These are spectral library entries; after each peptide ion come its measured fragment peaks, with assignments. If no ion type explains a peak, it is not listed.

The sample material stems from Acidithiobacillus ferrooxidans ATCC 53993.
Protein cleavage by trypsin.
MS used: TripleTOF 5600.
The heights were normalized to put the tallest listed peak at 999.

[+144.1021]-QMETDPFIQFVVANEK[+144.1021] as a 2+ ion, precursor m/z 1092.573
> 145.111:69 <cleaved tag>
> 273.168:198 <b1>
> 291.214:149 <y1>
> 402.245:58 <y2-H2O>
> 404.215:91 <b2>
> 420.257:96 <y2>
> 533.252:188 <b3>
> 534.307:187 <y3>
> 605.341:369 <y4>
> 616.294:145 <b4-H2O>
> 633.343:64 <internal PFIQF>
> 634.292:138 <b4>
> 704.408:357 <y5>
> 731.313:95 <b5-H2O>
> 749.326:999 <b5>
> 803.474:124 <y6>
> 846.394:95 <b6>
> 950.555:186 <y7>
> 975.442:67 <b7-H2O>
> 993.454:182 <b7>
> 1061.581:82 <y8-NH3>
> 1078.599:243 <y8>
> 1084.062:83 <prec-NH3++>
> 1106.542:110 <b8>
> 1191.684:108 <y9>
> 1234.593:131 <b9>
> 1338.757:75 <y10>
> 1417.824:152 <y11-H2O>
> 1435.801:461 <y11>
> 1480.750:98 <b11>
> 1550.859:85 <y12>
> 1651.882:101 <y13>
Conf.: high, 99%

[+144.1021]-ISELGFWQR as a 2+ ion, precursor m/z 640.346
> 120.082:245 <Imm-F>
> 159.092:384 <Imm-W>
> 175.122:246 <y1>
> 286.147:233 <y2-NH3>
> 303.181:191 <y2>
> 474.269:293 <b3>
> 619.299:195 <y4-NH3>
> 644.374:285 <b5>
> 791.443:218 <b6>
> 806.420:396 <y6>
> 935.471:306 <y7>
> 1022.494:999 <y8>
Conf.: high, 99%

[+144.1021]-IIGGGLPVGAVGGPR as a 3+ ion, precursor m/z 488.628
> 145.111:218 <cleaved tag>
> 158.092:35 <y1-NH3>
> 169.134:140 <internal PV-CO>
> 175.120:47 <y1>
> 197.127:32 <internal PV>
> 230.199:161 <a1>
> 254.152:86 <internal PVG>
> 255.148:285 <y2-NH3>
> 258.195:331 <b1>
> 312.170:168 <y3-NH3>
> 329.195:56 <y3>
> 369.189:217 <y4-NH3>
> 371.277:112 <b2>
> 386.217:245 <y4>
> 428.301:86 <b3>
> 468.257:50 <y5-NH3>
> 514.352:79 <a5>
> 542.341:999 <b5>
> 556.319:137 <y6>
> 596.314:53 <y7-NH3>
> 613.339:936 <y7>
> 627.436:215 <a6>
> 655.429:400 <b6>
> 712.410:314 <y8>
> 809.463:206 <y9>
Conf.: high, 99%

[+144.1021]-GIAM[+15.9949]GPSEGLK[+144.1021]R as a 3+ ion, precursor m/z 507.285
> 202.130:535 <b1>
> 287.218:999 <a2>
> 315.211:684 <b2>
> 386.256:722 <b3>
> 485.957:765 <prec-CH4SO+++>
> 590.310:404 <b5>
> 600.389:500 <y4-NH3>
> 617.412:813 <y4>
> 833.490:790 <y6>
> 930.541:488 <y7>
> 987.573:605 <y8>
> 1070.599:523 <y9-CH4SO>
Conf.: high, 99%